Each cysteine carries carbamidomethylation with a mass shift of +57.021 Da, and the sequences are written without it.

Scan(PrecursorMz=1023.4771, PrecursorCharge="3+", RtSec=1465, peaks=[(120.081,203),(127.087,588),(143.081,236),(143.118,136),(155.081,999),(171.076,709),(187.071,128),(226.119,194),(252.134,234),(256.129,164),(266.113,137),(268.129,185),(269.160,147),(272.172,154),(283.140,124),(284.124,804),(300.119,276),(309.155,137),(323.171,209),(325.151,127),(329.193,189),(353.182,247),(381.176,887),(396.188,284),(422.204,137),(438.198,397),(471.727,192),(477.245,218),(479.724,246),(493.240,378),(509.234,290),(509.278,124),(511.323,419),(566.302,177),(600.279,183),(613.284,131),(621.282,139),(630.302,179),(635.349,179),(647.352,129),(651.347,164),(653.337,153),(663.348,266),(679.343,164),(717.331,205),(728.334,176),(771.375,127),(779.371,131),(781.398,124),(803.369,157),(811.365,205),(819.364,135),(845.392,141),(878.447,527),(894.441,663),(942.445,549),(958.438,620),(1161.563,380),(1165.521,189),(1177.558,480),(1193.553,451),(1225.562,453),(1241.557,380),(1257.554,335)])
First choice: GLP(+15.99)GPPGAPGPQGFQGPP(+15.99)GEPGEP(+15.99)GASGP(+15.99)MGPR (10%) / GLP(+15.99)GPP(+15.99)GAPGPQGFQGPPGEPGEP(+15.99)GASGP(+15.99)MGPR (10%) / GLP(+15.99)GPPGAP(+15.99)GPQGFQGPPGEPGEP(+15.99)GASGP(+15.99)MGPR (10%)
Precursor neutral mass: 3067.409 Da
Fragment annotation, taking the likeliest candidate: 120.081 [F immonium]; 143.118 [a2]; 272.172 [y2]; 323.171 [b4-H2O]; 329.193 [y3]; 479.724 [y10²⁺]; 621.282 [y13²⁺]; 630.302 [y6]; 635.349 [a8]; 663.348 [b8]; 717.331 [y7]; 819.364 [y17²⁺]; 845.392 [y9]; 958.438 [y10]; 1241.557 [y13]

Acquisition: Organism: Homo sapiens. Conditions of this sample: material: normal palmar fascia explant tissue; clinical group: normal (carpal tunnel surgery control). The protease here was trypsin. The mass spectrometer used for acquisition was Q Exactive.